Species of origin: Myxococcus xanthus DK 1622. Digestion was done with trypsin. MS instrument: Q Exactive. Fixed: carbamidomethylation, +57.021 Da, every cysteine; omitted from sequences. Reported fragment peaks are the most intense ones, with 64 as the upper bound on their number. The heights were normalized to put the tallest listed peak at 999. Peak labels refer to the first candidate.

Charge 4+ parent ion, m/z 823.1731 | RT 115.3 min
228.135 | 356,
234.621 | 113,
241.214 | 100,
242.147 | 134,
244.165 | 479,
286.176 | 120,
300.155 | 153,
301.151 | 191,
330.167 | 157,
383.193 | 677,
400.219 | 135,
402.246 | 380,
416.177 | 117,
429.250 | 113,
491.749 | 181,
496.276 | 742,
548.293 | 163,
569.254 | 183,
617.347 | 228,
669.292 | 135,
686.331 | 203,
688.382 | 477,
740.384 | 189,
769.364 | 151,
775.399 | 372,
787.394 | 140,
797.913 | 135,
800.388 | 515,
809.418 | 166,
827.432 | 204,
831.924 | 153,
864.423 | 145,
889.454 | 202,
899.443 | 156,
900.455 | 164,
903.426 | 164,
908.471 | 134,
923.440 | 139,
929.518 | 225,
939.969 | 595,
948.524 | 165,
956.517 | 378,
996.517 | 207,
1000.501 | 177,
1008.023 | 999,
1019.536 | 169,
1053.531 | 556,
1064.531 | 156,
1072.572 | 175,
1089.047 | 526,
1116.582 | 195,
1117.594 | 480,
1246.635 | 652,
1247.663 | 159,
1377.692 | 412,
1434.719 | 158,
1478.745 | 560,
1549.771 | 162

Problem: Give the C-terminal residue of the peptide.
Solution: Lysine (K)

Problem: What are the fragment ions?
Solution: y2 +PK 244.165, y6 617.347, y7 +A 688.382, y10 +GAI 929.518, y12 +ST 1117.594, y13 +E 1246.635, y14 +M 1377.692, y15 +T 1478.745, y16 +A 1549.771, y16++ 775.399, y17++ +L 831.924, y18++ +D 889.454, y19++ +T 939.969, y20++ +L 996.517, y21++ +N 1053.531, y22++ +A 1089.047, b3 +NVS 301.151, b4 +D 416.177, b8 800.388, b9 +V 899.443, b10 +T 1000.501, b7-H2O 669.292, internal NL 228.135, internal TLA 286.176, internal DLA 300.155, internal LTD 330.167, internal TLAN 400.219

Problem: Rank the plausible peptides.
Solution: NVSDPSSLVTLANLTDLATMESTGAIAGGMKPK
P(correct): 99%

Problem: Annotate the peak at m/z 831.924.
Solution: The annotation at m/z 831.924 is y17++, which stands for the last 17 residues (LATMESTGAIAGGMKPK), charge 2+.

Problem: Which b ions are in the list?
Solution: b3, b4, b8, b9 and b10.

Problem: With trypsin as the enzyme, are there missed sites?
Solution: None.